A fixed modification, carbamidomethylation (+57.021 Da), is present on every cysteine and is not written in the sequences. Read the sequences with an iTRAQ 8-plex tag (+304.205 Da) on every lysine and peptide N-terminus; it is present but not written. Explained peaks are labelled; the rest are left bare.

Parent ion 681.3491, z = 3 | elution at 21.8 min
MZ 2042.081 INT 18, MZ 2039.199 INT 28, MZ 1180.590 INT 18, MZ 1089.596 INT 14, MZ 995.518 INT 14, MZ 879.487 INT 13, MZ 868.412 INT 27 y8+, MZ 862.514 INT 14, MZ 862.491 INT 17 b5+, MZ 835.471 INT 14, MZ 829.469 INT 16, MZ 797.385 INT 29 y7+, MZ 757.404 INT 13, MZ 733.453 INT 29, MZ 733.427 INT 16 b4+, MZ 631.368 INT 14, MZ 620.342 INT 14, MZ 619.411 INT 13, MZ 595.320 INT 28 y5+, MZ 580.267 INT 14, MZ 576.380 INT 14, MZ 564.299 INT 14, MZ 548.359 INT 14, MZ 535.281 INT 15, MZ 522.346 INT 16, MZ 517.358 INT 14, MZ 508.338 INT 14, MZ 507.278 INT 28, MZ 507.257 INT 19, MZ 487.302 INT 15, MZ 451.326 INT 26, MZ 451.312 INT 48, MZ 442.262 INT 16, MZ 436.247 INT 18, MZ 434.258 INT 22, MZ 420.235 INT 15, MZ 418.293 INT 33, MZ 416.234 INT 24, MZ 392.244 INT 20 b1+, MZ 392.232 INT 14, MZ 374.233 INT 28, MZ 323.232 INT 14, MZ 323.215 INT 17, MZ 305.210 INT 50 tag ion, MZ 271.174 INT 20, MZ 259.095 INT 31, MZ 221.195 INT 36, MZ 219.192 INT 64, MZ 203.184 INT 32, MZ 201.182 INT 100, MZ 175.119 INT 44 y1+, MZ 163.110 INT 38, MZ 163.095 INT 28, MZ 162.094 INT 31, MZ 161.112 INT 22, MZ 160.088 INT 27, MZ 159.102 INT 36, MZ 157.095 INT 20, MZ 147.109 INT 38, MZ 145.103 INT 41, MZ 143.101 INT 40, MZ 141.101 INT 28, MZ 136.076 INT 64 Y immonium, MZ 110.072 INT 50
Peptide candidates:
#1 SLLDEPSQADSSLYGR - highly likely, 90%
Mods: only the fixed ones | Monoisotopic mass: 2041.0271 Da | Intensity explained: 18% | Bonds covered: 7 of 15 | Observed mass: 2041.025 Da

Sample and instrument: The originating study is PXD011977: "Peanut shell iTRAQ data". Organism(s): Arachis hypogaea. Conditions of this sample: run type: fraction series; material: shell; extract: high-pH reversed-phase peptide fraction; itraq channels: mixed treatment conditions. The digestion used trypsin. Data were collected on TripleTOF 5600.